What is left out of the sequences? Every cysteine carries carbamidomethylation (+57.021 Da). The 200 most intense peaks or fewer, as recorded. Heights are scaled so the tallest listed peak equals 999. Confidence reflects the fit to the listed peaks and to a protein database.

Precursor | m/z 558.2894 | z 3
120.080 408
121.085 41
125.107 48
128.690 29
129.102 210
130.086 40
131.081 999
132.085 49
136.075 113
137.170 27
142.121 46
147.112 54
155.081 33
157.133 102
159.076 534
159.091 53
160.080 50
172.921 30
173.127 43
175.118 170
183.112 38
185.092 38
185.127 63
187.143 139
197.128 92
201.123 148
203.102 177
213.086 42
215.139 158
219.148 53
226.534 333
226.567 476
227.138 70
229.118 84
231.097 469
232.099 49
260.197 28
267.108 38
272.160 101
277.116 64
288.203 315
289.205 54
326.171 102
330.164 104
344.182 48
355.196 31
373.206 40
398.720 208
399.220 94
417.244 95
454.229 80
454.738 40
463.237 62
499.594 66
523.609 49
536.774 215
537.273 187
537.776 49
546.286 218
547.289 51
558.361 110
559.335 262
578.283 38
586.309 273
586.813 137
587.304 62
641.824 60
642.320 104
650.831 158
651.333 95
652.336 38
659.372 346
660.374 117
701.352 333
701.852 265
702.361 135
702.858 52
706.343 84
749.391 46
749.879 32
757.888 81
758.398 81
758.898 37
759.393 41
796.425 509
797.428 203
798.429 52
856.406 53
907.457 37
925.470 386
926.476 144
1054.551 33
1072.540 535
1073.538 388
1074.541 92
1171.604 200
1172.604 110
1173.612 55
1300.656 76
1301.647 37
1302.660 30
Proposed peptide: SALTEVFEHLEELR
How sure: 99%
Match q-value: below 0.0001; From protein: Replicative DNA helicase (Ferpe_0238, H9UA44); Residues: 158-171; Organism: Fervidobacterium pennivorans
Ions assigned: 120.080 F immonium; 121.085 F immonium isotope; 131.081 a2; 132.085 a2 isotope; 157.133 int AL-CO; 159.076 b2; 160.080 b2 isotope; 175.118 y1; 185.127 int AL; 187.143 int LT-CO; 197.128 int LT-H2O; 201.123 int EV-CO; 203.102 int TE-CO; 213.086 int TE-H2O; 215.139 int LT; 229.118 int EV; 231.097 int TE; 232.099 int TE isotope; 267.108 int EH; 272.160 b3; 277.116 int FE; 288.203 y2; 289.205 y2 isotope; 326.171 int LTE-H2O; 330.164 int TEV; 344.182 int LTE; 355.196 b4-H2O; 373.206 b4; 398.720 y6^2; 399.220 y6^2 isotope; 417.244 y3; 454.229 y7-H2O^2; 463.237 y7^2; 536.774 y8^2; 537.273 y8^2 isotope; 537.776 y8^2 2nd isotope; 546.286 y4; 547.289 y4 isotope; 586.309 y9^2; 586.813 y9^2 isotope; 641.824 y10-H2O^2; 642.320 y10-NH3^2; 650.831 y10^2; 651.333 y10^2 isotope; 659.372 y5; 660.374 y5 isotope; 701.352 y11^2; 701.852 y11^2 isotope; 749.391 y12-NH3^2; 749.879 b13^2; 757.888 y12^2; 796.425 y6; 797.428 y6 isotope; 798.429 y6 2nd isotope; 907.457 y7-H2O; 925.470 y7; 926.476 y7 isotope; 1072.540 y8; 1073.538 y8 isotope; 1074.541 y8 2nd isotope; 1171.604 y9; 1172.604 y9 isotope; 1173.612 y9 2nd isotope; 1300.656 y10

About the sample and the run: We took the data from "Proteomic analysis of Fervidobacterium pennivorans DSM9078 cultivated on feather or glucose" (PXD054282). Sample species: Fervidobacterium pennivorans DSM 9078. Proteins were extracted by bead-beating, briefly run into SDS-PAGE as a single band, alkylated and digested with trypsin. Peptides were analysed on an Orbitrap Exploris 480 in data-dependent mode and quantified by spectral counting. Recorded for this sample: strain: DSM 9078; genome: CP003260. Proteins were subjected to digestion with trypsin. The experiment used Orbitrap Exploris 480 as its mass spectrometer.